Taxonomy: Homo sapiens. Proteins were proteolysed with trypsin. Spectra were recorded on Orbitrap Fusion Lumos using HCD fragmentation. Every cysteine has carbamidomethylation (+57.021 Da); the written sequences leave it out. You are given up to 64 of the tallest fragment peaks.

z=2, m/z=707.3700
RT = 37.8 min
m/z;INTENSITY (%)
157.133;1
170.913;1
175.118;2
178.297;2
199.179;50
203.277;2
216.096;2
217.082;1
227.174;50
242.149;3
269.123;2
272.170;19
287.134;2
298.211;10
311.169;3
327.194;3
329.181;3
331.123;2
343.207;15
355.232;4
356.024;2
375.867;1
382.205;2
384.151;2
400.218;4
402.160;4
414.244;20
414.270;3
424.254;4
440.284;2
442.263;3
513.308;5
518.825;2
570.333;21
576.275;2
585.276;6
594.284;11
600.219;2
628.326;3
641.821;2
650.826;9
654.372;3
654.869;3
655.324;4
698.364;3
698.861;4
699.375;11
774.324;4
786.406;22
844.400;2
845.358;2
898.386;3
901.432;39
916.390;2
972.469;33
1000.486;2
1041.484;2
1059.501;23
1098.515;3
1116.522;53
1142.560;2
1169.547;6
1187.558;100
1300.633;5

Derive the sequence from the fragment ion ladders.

The neutral mass of the precursor (m/z 707.3700, 2+) is 1412.725 Da.

Here is the y series, read from the C-terminus and starting from water plus a proton (19.018):
y1 175.118: +156.100 = R
y2 272.170: +97.052 = P
y3 343.207: +71.037 = A
y4 414.244: +71.037 = A
y? 570.333: +156.089 = a gap, perhaps R, or G + V
y? 699.375: +129.042 = E
y? 786.406: +87.031 = S
y? 972.469: +186.063 = a gap, perhaps W, or A + D, or E + G
y? 1059.501: +87.032 = S
y? 1116.522: +57.021 = G
y? 1187.558: +71.036 = A
y? 1300.633: +113.075 = L/I
Between the last y ion and the whole peptide (MH+): 113.10 = L/I

b fragments, read from the N-terminus, starting with one proton (1.007):
b2 227.174: +226.167 = a mass that would fit L/I + L/I
b3 298.211: +71.037 = A
b4 355.232: +57.021 = G
b5 442.263: +87.031 = S
b? 628.326: +186.063 = a gap, perhaps W, or A + D, or E + G
b? 844.400: +216.074 = a gap, perhaps D + T, or E + S
b? 1000.486: +156.086 = a gap, perhaps R, or G + V
b? 1142.560: +142.074 = a mass that would fit A + A
Interval from the last b ion to the full peptide (MH+ less H2O): 253.16 = a gap, perhaps P + R

Together the steps give LLAGS<gap 186.063>SE<gap 156.086>AAPR, with each open stretch written as its mass. L is written for L/I.

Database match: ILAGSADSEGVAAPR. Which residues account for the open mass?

186.063 = AD (calculated 186.064)
156.086 = GV (calculated 156.090)
Peptide mass: 1412.726 Da (calculated).

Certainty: 0.99
Peak assignments:
  1187.558 y13
  1116.522 y12
  199.179 a2
  227.174 b2
  972.469 y10
  1059.501 y11
  786.406 y8
  570.333 y6
  414.244 y4
  272.170 y2
  343.207 y3
  594.284 y13^2
  699.375 y7
  298.211 b3
  650.826 y14^2
  585.276 y13-18^2
  1169.547 y13-18
  1300.633 y14
  698.861 p-18^2 iso1
  424.254 b5-18
  355.232 b4
  442.263 b5
  628.326 b7
  1098.515 y12-18
  329.181 LAGS internal
  698.364 p-18^2
  414.270 a5
  242.149 LAG internal
  1000.486 b11
  641.821 y14-18^2
  1041.484 y11-18
  216.096 AGS internal
  287.134 AGSA internal
  1142.560 b13
  844.400 b9
  331.123 GSAD internal
  175.118 y1
  217.082 SE internal